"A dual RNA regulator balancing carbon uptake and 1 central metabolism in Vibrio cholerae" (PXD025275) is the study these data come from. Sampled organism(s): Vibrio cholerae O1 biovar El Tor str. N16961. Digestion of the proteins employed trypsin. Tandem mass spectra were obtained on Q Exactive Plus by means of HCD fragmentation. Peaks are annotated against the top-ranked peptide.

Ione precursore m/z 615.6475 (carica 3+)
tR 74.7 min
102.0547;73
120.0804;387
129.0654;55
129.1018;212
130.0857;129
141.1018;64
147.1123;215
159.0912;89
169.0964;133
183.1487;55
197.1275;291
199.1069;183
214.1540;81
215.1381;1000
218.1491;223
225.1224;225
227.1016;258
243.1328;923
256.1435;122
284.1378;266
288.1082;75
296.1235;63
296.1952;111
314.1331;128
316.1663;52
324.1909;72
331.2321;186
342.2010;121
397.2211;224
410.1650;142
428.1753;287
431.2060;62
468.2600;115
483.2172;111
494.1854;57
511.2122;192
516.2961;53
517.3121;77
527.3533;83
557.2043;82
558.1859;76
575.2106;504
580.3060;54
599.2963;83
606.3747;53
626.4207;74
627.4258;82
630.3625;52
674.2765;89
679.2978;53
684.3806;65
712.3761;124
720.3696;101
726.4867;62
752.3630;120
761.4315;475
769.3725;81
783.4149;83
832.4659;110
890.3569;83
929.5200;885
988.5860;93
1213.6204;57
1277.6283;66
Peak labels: 147.1123 = y1 +K; 218.1491 = y2 +A; 331.2321 = y3 +L; 517.3121 = y4 +W; 761.4315 = y6 +FP; 832.4659 = y7 +A; 929.5200 = y8 +P; 1277.6283 = y11 +SNM(ox); 752.3630 = y13^2 +PE; 243.1328 = b2 +EL; 342.2010 = b3 +V; 769.3725 = b7; 129.1018 = y1-H2O; 130.0857 = y1-NH3; 720.3696 = y13-CH4SO^2; 225.1224 = b2-H2O; 324.1909 = b3-H2O; 102.0547 = a1; 215.1381 = a2; 141.1018 = internal-PA-CO; 169.0964 = internal-PA; 197.1275 = internal-VP; 199.1069 = internal-PE-CO; 227.1016 = internal-PE; 256.1435 = internal-PW-CO; 284.1378 = internal-PW; 296.1235 = internal-PES-H2O; 314.1331 = internal-PES; 316.1663 = internal-PAF; 397.2211 = internal-PWL; 428.1753 = internal-PESN; 431.2060 = internal-FPW; 468.2600 = internal-PWLA; 575.2106 = internal-PESNM(ox); 599.2963 = internal-PAFPW; 712.3761 = internal-PAFPWL; 120.0804 = immonium F; 159.0912 = immonium W
Candidate sequences:
1. ELVPESNM(ox)PAFPWLAK, near certain
PTMs: oxidation on M8; Monoisotopic mass: 1843.9179 Da; Share of listed intensity explained: 81%; Cleavages seen: 11 of 15; Protein match: Cytochrome c oxidase, subunit CcoO (VC_1441, Q9KS20); Observed mass: 1843.921 Da; Order not fixed by the main ion series: E1-L2, P4-E5, S6-N7, F11-P12